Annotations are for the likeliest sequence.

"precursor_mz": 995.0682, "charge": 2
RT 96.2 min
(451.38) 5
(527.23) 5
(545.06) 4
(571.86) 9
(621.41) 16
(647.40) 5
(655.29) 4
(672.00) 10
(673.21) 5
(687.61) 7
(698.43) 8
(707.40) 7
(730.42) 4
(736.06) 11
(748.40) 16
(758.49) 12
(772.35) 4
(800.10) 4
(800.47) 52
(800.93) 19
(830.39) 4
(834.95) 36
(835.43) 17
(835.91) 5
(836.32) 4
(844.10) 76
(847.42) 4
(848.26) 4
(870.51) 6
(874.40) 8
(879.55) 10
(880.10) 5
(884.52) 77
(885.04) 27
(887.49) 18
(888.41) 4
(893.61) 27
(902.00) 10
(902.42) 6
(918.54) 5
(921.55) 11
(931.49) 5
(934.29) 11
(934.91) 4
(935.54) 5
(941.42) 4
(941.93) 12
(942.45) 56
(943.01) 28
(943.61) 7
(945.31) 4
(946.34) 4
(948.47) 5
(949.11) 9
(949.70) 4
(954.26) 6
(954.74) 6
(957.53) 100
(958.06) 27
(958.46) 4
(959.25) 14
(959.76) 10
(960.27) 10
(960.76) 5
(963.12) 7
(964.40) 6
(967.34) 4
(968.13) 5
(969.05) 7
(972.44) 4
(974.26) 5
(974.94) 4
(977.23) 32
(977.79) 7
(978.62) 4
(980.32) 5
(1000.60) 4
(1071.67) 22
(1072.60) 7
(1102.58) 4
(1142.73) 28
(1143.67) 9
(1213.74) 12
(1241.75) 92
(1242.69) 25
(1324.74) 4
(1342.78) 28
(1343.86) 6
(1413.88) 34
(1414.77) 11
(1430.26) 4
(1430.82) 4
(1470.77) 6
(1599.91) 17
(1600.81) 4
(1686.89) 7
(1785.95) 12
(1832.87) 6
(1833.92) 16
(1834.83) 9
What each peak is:
957.53 b16++
1241.75 b9
884.52 b15-H2O++
844.10 b14++
800.47 b13++
834.95 b14-H2O++
1413.88 b11
1142.73 b8
1342.78 b10
893.61 b15++
1242.69 b9 isotope
1071.67 b7
887.49 b5
1599.91 b13
621.41 b9++
748.40 y8
1785.95 b15
758.49 b4
1213.74 a9
736.06 b12++
1414.77 b11 isotope
672.00 b10++
1143.67 b8 isotope
571.86 b8++
1072.60 b7 isotope
687.61 b3
1686.89 b14
870.51 b5-NH3
1343.86 b10 isotope
1470.77 b12
918.54 y10
647.40 y7
847.42 y9
1102.58 y12
830.39 y9-NH3
888.41 b5 isotope
1600.81 b13 isotope
1000.60 b6
1324.74 b10-H2O
972.44 y11-NH3
Candidate peptides:
1) (+304.21)-RLLAELAAVTAGESVQG, secure
Chemical formula: C80[13C]7H150N22[15N]2O28 | Precursor error: -0.4 ppm | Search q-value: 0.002 | Protein match: Forsythia cell detaching factor protein (KY5_6874c, A0A291QJY9) | Precursor neutral mass: 1988.122 Da

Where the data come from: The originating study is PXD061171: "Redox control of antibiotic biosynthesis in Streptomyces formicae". The sample was taken from Streptomyces formicae. The sample: material: whole-cell biomass; medium: SFM agar; time: 5 days growth. Peptides were produced with trypsin as the protease. Mass spectrometer Orbitrap Eclipse, fragmentation CID. Fragment tolerance: 0.5 m/z.